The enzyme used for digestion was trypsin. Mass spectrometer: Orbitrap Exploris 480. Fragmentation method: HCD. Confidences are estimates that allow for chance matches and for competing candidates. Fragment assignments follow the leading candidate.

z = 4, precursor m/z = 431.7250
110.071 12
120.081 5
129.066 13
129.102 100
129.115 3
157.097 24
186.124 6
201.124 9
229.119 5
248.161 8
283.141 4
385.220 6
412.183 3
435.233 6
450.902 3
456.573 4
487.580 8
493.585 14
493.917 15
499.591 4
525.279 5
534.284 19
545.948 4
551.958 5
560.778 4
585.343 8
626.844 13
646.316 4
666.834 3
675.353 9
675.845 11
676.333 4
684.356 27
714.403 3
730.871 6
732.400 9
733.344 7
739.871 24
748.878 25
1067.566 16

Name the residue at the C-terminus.
The residue is lysine (K).

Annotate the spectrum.
248.161: y2 | 385.220: y3 | 585.343: y5 | 732.400: y6 | 435.233: y7++ | 1067.566: y9 | 534.284: y9++ | 626.844: y11++ | 684.356: y12++ | 456.573: y12+++ | 748.878: y13++ | 499.591: y13+++ | 129.066: b2 | 129.102: y1-H2O | 714.403: y6-H2O | 525.279: y9-H2O++ | 675.353: y12-H2O++ | 675.845: y12-NH3++ | 739.871: y13-H2O++ | 157.097: internal GV | 186.124: internal GK | 201.124: internal TV | 229.119: internal VE | 110.071: H immonium | 120.081: F immonium

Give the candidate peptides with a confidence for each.
AGVEN[Deamidated]GKPTHFTVHTK
Confidence in the match: almost certain

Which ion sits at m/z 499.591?
The peak at m/z 499.591 is y13+++: the last 13 residues (ENGKPTHFTVHTK), charge 3+.

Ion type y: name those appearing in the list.
y2, y3, y5, y6, y7, y9, y11, y12 and y13.

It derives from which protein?
Filamin-B (Flnb, Q80X90), residues 858 to 873.

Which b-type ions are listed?
b2.